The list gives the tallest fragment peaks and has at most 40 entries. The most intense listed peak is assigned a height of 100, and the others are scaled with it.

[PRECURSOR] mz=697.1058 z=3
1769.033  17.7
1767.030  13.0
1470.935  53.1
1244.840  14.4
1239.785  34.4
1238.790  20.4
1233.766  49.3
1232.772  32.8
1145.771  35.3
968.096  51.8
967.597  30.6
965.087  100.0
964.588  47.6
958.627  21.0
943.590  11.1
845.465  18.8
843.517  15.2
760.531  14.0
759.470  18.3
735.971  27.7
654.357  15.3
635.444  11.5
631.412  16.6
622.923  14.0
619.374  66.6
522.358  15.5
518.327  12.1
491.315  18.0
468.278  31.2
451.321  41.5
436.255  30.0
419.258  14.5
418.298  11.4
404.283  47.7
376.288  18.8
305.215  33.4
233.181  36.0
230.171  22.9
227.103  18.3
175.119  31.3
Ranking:
1. [+304.2071]-VSQPEVGAAIK[+304.2071]IIR	high
Modified residues: a TMTpro tag on the N-terminus and a TMTpro tag on K11
Formula: C82[13C]14H167N21[15N]4O25
Calculated mass: 2088.2916 Da
Mass error: +1.9 ppm
Intensity explained: 35%
Cleavages seen: 6 of 13
From protein: Telomeric repeat-binding factor 2-interacting protein 1 (TERF2IP, Q9NYB0)
Organism: Homo sapiens
Neutral mass: 2088.296 Da
Residues whose order the peaks leave open: P4-E5, G7-I13
Identified fragments: b(3) (619.374), y(11) (1470.935), b(1) (404.283), y(8) (1145.771), whole tag (305.215), y(1) (175.119), y(11) 2+ (735.971), b(5) (845.465), a(1) (376.288), b(2) (491.315), y(13) 2+ (843.517), y(9) (1244.840), y(9) 2+ (622.923)

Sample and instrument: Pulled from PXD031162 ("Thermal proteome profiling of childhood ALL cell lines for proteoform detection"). Sample origin: Homo sapiens. Sample details: material: cells; health: childhood B cell precursor acute lymphoblastic leukemia; extract: soluble protein after heat treatment; fraction: 56. Proteins were subjected to digestion with trypsin. Run on Q Exactive HF, fragmented with HCD.